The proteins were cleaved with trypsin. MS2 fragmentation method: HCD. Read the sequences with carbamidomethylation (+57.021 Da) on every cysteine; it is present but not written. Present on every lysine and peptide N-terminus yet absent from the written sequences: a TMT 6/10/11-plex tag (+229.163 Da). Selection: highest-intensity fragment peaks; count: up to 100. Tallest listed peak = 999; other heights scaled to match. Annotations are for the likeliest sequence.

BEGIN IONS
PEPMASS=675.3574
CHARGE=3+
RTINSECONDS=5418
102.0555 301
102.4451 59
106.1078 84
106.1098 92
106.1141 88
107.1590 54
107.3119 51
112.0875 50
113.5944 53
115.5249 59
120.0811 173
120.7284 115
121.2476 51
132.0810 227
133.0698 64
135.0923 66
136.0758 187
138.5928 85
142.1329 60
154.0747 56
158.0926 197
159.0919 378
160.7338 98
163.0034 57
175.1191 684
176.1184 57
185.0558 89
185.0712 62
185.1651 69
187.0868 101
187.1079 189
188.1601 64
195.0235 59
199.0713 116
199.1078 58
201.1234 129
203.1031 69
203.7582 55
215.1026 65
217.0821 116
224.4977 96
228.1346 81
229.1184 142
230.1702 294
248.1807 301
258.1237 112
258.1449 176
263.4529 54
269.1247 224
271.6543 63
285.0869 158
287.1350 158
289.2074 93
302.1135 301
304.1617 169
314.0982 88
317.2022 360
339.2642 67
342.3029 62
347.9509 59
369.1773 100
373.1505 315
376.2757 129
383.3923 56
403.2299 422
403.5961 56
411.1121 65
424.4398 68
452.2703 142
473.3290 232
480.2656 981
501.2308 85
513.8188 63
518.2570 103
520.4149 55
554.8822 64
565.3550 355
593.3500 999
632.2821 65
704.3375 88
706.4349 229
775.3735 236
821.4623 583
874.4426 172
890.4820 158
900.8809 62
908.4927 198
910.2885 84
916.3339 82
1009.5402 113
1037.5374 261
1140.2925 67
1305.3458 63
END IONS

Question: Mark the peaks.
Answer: immonium E 102.06, immonium R-NH3 112.09, immonium Y 136.08, y1-NH3 158.09, immonium W 159.09, y1 175.12, int DV-CO 187.11, int SE-H2O 199.07, int ID-CO 201.12, int DV 215.10, int SE 217.08, int ID 229.12, cleaved tag 230.17, int AW 258.12, y2-NH3 287.14, a1 289.21, int WD 302.11, y2 304.16, b1 317.20, int AWD 373.15, y3 403.23, a2 452.27, b2 480.27, y4-NH3 501.23, y4 518.26, a3 565.36, b3 593.35, y5 704.34, b4 706.43, y6 775.37, b5 821.46, y7 874.44, b6-H2O 890.48, b6 908.49, a7 1009.54, b7 1037.54

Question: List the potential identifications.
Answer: SYIIDSEIVAWDVER
Probability: 0.99

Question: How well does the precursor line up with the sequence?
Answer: The expected m/z is 675.3561, making the error +1.9 ppm.

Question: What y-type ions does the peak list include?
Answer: y1, y2, y3, y4, y5, y6 and y7.

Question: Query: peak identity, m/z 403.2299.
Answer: That peak, m/z 403.2299, is y3: the last 3 residues (VER), charge 1+.

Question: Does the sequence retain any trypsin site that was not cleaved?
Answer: None were missed.